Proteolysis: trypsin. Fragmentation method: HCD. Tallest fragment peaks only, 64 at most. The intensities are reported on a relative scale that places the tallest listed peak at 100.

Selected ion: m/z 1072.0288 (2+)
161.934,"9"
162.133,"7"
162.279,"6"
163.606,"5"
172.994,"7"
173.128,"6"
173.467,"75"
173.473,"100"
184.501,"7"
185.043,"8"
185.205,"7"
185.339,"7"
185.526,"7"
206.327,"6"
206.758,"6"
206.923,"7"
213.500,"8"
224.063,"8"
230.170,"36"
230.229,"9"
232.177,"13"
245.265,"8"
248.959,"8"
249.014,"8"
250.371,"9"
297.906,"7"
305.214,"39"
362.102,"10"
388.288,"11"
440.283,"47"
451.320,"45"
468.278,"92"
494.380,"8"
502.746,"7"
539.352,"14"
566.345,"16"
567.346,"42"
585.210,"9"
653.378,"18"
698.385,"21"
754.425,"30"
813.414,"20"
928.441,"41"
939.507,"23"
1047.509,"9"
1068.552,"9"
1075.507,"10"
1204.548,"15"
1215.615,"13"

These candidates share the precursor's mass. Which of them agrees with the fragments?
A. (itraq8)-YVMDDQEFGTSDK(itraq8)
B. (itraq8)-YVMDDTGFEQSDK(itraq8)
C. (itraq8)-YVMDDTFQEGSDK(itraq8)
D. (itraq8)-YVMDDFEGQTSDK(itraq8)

Answer: D

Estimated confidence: high, 99%
Assigned peaks: whole tag 305.214 | internal MDD 362.102 | a1 440.283 | y1 451.320 | b1 468.278 | a2 539.352 | y2 566.345 | b2 567.346 | y3 653.378 | b3 698.385 | y4 754.425 | b4 813.414 | b5 928.441 | y6 939.507 | a6 1047.509 | y7 1068.552 | b6 1075.507 | b7 1204.548 | y8 1215.615